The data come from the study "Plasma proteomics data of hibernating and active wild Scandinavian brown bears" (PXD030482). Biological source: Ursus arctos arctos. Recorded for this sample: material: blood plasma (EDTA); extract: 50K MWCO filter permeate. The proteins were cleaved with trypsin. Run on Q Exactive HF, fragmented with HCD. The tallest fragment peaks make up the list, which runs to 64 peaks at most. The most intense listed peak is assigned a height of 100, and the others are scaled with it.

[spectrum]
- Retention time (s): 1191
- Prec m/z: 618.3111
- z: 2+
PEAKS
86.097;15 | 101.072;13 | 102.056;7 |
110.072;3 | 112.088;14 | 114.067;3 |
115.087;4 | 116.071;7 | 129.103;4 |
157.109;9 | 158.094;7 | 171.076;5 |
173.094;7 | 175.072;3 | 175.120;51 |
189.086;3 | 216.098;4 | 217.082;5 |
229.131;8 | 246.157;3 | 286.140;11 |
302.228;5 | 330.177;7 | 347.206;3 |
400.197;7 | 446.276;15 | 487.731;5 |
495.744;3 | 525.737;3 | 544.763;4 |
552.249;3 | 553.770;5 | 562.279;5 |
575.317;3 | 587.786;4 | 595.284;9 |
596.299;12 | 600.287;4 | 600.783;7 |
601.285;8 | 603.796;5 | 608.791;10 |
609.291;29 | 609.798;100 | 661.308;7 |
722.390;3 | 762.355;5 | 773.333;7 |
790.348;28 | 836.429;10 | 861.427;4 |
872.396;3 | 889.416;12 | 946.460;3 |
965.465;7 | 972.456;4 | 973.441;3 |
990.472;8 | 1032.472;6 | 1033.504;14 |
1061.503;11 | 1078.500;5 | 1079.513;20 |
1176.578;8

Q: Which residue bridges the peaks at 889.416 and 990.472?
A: The residue matching the gap of 101.056 is threonine (T), residue mass 101.048.

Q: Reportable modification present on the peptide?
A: The answer is no.

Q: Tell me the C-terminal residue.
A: Arginine, symbol R.

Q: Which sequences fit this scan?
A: RNENFEVTAR (very high)

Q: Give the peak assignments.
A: y1+ +R 175.120; y2+ +A 246.157; y3+ +T 347.206; y4+ +V 446.276; y5+ +E 575.317; y6+ +F 722.390; y7+ +N 836.429; y8+ +E 965.465; y9+ +N 1079.513; b3+ +RNE 400.197; b5+ +NF 661.308; b6+ +E 790.348; b7+ +V 889.416; b8+ +T 990.472; b8++ 495.744; b9+ +A 1061.503; y1-H2O+ 157.109; y1-NH3+ 158.094; y2-NH3+ 229.131; y3-NH3+ 330.177; b6-NH3+ 773.333; b7-NH3+ 872.396; b8-H2O+ 972.456; b8-NH3+ 973.441; a6+ 762.355; a7+ 861.427; a9+ 1033.504; parent-NH3++ 609.798; TA internal 173.094; imm. E 102.056; imm. R-NH3 112.088

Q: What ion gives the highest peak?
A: The ion parent-NH3++ accounts for m/z 609.798: the whole peptide after loss of ammonia.

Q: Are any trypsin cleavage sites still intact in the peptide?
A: 1, on the C-terminal side of R1.